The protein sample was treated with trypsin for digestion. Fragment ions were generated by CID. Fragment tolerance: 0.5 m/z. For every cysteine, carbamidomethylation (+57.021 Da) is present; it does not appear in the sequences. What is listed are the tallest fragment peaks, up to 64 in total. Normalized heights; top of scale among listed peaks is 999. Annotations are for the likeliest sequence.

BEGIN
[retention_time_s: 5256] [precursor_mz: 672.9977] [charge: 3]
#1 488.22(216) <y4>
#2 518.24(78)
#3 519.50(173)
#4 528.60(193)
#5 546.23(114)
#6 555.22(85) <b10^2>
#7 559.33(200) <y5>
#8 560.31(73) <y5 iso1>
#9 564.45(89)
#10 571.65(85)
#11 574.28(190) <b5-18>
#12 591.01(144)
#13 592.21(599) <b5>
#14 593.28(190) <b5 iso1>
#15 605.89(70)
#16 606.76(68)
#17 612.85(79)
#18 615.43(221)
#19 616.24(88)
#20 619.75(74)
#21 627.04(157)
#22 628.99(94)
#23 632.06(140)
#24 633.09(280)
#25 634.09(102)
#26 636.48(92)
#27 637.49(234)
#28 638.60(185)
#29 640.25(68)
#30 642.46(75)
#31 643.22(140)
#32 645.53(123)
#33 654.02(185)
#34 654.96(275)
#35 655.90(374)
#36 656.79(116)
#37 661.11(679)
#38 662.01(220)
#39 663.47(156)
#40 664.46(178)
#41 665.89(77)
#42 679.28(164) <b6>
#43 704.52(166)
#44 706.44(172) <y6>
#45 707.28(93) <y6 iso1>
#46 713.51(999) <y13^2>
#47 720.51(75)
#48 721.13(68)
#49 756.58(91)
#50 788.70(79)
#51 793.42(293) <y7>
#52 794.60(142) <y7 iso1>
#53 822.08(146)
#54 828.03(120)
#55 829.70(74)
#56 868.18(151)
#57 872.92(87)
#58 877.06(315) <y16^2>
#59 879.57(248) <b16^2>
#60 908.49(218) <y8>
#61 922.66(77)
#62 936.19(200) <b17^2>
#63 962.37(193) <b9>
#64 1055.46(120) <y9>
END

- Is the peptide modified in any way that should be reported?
  The answer is no.

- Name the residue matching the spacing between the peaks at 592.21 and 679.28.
  A residue mass of 87.03, that of serine (S), matches the observed gap of 87.07.

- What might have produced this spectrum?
  TYVDLSPGEFDSFADILK (confidence 99%)